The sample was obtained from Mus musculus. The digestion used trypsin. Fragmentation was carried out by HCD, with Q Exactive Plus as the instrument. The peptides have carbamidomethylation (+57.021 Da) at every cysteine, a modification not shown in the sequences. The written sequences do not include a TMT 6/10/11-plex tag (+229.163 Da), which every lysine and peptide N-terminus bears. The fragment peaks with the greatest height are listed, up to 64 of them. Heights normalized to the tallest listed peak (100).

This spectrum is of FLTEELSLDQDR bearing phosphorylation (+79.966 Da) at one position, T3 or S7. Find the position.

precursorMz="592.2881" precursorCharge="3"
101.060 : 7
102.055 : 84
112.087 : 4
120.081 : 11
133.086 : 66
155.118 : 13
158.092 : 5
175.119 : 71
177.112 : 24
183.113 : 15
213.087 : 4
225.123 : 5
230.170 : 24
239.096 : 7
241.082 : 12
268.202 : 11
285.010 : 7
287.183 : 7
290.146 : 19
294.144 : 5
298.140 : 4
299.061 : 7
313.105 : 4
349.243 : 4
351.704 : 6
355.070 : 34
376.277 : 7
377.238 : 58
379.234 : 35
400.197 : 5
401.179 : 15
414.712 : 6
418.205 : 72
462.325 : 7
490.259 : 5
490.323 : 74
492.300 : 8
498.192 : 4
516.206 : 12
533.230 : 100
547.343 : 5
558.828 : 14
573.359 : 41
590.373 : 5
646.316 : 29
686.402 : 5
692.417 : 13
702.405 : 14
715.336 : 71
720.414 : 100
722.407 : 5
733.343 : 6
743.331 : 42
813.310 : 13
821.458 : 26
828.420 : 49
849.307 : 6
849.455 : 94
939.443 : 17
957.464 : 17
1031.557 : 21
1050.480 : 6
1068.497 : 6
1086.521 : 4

The residue carrying it is S7: FLTEELS[+79.9663]LDQDR. A modification at S7 accounts for b4+ at 720.414, y6+ at 813.310 and b5+ at 849.455, whereas one at T3 does not.

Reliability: very strong, 99%
Marked peaks: 102.055 [imm. E], 112.087 [imm. R-NH3], 120.081 [imm. F], 158.092 [y1-NH3+], 175.119 [y1+], 230.170 [tag ion], 290.146 [y2+], 349.243 [a1+], 377.238 [b1+], 400.197 [y3-H2O+], 401.179 [y3-NH3+], 414.712 [y7-H3PO4++], 418.205 [y3+], 462.325 [a2+], 490.323 [b2+], 516.206 [y4-NH3+], 533.230 [y4+], 573.359 [b3-H2O+], 646.316 [y5+], 692.417 [a4+], 702.405 [b4-H2O+], 715.336 [y6-H3PO4+], 720.414 [b4+], 813.310 [y6+], 821.458 [a5+], 828.420 [y7-H3PO4+], 849.455 [b5+], 957.464 [y8-H3PO4+], 1031.557 [b7-H3PO4+]